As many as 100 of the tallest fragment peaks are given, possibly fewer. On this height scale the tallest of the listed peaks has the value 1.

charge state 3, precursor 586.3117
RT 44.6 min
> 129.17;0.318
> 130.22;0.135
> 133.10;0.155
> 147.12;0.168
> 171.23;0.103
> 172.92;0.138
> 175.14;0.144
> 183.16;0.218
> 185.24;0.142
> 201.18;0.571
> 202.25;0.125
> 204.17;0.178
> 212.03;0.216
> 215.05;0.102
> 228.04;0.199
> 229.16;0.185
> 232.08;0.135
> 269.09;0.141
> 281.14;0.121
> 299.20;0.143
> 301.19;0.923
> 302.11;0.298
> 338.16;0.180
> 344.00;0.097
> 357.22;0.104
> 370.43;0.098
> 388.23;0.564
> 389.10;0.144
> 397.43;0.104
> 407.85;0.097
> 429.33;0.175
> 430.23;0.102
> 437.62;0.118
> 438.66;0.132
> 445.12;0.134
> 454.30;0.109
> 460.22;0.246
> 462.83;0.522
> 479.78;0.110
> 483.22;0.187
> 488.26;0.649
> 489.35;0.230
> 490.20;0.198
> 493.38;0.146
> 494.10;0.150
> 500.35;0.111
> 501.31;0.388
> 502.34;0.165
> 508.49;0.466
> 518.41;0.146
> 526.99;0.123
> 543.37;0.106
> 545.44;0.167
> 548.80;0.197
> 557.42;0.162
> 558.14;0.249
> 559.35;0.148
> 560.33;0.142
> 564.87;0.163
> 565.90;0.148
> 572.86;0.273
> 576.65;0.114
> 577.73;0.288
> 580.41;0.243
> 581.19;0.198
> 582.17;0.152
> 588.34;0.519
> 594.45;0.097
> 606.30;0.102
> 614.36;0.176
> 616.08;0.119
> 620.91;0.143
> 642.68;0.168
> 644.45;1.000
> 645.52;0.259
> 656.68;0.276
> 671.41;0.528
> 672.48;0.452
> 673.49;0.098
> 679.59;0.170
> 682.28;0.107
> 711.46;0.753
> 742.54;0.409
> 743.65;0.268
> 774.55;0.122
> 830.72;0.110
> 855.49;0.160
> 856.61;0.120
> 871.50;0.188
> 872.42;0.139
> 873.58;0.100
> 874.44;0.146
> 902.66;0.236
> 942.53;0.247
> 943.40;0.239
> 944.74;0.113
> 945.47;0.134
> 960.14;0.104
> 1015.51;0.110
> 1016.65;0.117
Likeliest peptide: RTMVVGPNC[Carbamidomethyl]AGIISPGK, probability 99%
PTMs: carbamidomethylation on C9 | Theoretical neutral mass: 1755.9124 Da | Bonds covered: 11 of 16 | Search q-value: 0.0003 | Source protein: Succinate--CoA ligase [ADP-forming] subunit alpha (mtkB, A0A1S1P988) | Protein positions: 120-136
Annotation: 129.17 a1 | 147.12 y1 | 204.17 y2 | 301.19 y3 | 388.23 y4 | 488.26 b4 | 489.35 b4 iso1 | 501.31 y5 | 502.34 y5 iso1 | 508.49 b9²⁺ | 557.42 y11²⁺ | 614.36 y6 | 644.45 b6 | 645.52 b6 iso1 | 671.41 y7 | 742.54 y8 | 855.49 b8 | 1015.51 b9

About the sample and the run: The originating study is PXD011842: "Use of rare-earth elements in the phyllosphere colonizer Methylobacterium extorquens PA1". This one is from Methylorubrum extorquens PA1. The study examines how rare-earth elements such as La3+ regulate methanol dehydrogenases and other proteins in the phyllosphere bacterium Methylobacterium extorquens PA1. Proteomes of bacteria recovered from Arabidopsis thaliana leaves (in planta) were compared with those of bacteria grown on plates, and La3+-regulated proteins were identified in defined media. Conditions of this sample: strain: PA1; material: bacterial cells. Digestion enzyme: trypsin. These are HCD spectra acquired on Orbitrap Fusion. Fragment masses are of low resolution, good to about 0.5 m/z.